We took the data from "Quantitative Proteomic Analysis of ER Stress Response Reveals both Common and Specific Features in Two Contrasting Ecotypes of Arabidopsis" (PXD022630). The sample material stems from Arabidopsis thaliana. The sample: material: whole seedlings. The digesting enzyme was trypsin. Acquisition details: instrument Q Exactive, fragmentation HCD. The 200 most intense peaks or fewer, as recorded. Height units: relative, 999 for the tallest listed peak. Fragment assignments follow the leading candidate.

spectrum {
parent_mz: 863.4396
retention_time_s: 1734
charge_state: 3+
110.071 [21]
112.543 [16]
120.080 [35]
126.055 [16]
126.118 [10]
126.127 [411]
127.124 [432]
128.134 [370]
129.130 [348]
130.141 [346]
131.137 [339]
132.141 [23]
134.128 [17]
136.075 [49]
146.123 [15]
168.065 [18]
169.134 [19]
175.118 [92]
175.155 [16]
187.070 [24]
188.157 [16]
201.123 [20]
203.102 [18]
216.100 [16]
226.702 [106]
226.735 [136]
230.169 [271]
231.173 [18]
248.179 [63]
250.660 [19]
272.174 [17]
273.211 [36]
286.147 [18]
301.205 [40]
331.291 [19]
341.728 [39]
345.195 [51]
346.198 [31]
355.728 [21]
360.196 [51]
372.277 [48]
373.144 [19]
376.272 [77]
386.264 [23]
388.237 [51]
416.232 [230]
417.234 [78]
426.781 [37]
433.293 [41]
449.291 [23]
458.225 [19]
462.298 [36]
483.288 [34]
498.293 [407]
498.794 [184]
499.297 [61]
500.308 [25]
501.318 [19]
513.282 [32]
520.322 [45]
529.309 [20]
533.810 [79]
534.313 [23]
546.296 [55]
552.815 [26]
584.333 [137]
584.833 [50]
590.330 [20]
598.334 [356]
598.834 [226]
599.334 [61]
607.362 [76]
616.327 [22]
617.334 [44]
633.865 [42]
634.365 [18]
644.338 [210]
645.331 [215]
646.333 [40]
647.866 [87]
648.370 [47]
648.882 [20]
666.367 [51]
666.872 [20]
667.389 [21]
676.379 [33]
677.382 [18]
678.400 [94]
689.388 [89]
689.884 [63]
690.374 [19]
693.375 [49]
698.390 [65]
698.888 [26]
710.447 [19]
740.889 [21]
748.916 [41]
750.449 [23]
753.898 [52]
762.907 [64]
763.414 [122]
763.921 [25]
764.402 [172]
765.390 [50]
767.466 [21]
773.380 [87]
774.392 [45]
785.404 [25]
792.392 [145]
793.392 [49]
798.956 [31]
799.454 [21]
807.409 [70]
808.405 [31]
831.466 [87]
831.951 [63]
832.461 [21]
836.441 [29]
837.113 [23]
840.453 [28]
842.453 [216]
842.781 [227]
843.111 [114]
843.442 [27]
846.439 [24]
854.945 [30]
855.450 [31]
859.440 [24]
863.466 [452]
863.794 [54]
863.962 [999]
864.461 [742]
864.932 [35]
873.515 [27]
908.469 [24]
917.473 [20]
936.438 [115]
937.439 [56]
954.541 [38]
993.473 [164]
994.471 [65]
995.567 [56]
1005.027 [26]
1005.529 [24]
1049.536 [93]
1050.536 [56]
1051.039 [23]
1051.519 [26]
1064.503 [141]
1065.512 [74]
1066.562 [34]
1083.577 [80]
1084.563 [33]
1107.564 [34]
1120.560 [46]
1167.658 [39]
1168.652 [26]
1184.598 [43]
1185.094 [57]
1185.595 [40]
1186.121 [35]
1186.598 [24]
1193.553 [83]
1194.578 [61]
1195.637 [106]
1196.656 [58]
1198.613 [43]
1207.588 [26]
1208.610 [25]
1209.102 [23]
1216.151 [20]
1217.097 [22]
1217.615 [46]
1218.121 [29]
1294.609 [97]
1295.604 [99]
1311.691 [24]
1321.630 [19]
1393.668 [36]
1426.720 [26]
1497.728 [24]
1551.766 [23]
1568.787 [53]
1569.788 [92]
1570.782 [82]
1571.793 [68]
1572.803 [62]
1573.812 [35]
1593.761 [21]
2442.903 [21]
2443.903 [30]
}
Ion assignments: 175.118 y1; 360.196 y3; 546.296 y5; 693.375 y6; 807.409 y7; 936.438 y8; 993.473 y9; 1064.503 y10; 1193.553 y11; 1294.609 y12; 1393.668 y13; 1593.761 y15; 386.264 b1; 500.308 b2; 250.660 b2²⁺; 710.447 b4; 355.728 b4²⁺; 767.466 b5; 995.567 b7; 498.293 b7²⁺; 533.810 b8²⁺; 1195.637 b9; 598.334 b9²⁺; 647.866 b10²⁺; 698.390 b11²⁺; 762.907 b12²⁺; 1207.588 b21²⁺; 286.147 y2-NH3; 483.288 b2-NH3; 750.449 b5-NH3; 689.388 b11-H2O²⁺; 753.898 b12-H2O²⁺; 1198.613 b21-H2O²⁺; 1167.658 a9; 120.080 imm F; 230.169 whole tag; 126.118 reporter ion; 126.127 reporter ion; 127.124 reporter ion; 128.134 reporter ion; 129.130 reporter ion; 130.141 reporter ion; 131.137 reporter ion; 132.141 reporter ion+i; 231.173 whole tag+i; 498.794 b7²⁺+i; 499.297 b7²⁺+2i; 534.313 b8²⁺+i; 598.834 b9²⁺+i; 599.334 b9²⁺+2i; 648.370 b10²⁺+i; 648.882 b10²⁺+2i; 689.884 b11-H2O²⁺+i; 690.374 b11-H2O²⁺+2i; 698.888 b11²⁺+i; 808.405 y7+i; 937.439 y8+i; 994.471 y9+i; 1065.512 y10+i; 1168.652 a9+i; 1196.656 b9+i; 1295.604 y12+i
Best hit: [TMT6plex]-RNPLGLDAEVTEAGENFSVGQR (prob. 99%)
Modified residues: a TMT 6/10/11-plex tag on the N-terminus | Formula: C107[13C]4H179N32[15N]O38 | Precursor mass error: -8.6 ppm | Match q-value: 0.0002 | Observed mass: 2587.297 Da
Probably co-isolated: [TMT6plex]-ADIDEYLASSGK[TMT6plex], 2+, precursor 863.96. Ions: 376.272 y1; 416.232 b2; 433.293 y2; 520.322 y3; 529.309 b3; 607.362 y4; 644.338 b4; 678.400 y5; 773.380 b5; 954.541 y7; 1049.536 b7; 1083.577 y8; 1120.560 b8; 1311.691 y10; 1426.720 y11